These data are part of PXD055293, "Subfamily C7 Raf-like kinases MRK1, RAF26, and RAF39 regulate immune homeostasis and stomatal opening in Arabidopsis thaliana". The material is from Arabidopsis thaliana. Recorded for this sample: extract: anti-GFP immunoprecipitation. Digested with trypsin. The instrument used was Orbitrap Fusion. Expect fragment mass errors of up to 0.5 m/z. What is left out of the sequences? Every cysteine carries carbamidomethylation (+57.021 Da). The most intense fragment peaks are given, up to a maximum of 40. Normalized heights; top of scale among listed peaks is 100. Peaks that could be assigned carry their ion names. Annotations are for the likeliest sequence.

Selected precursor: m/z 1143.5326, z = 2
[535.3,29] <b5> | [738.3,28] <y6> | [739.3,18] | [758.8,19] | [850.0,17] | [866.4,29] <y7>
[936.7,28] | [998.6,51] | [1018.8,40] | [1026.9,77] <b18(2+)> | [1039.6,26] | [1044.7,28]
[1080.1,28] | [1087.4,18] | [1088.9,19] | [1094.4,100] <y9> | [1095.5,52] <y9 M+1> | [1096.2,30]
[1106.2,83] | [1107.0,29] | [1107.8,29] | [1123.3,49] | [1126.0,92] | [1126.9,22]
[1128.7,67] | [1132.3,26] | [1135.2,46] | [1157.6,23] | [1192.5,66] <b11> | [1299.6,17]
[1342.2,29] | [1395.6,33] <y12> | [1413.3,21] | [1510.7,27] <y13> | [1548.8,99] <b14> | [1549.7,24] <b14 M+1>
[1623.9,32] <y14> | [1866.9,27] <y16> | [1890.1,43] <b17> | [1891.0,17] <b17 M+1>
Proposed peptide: GSFKDKLDEGDNNKPEDYSK (99%)
Monoisotopic mass: 2285.0448 Da
Bonds covered: 10 of 19
Measured neutral mass: 2285.051 Da
Order not fixed by the main ion series: G1-K4, E9-D11, P15-D17, S19-K20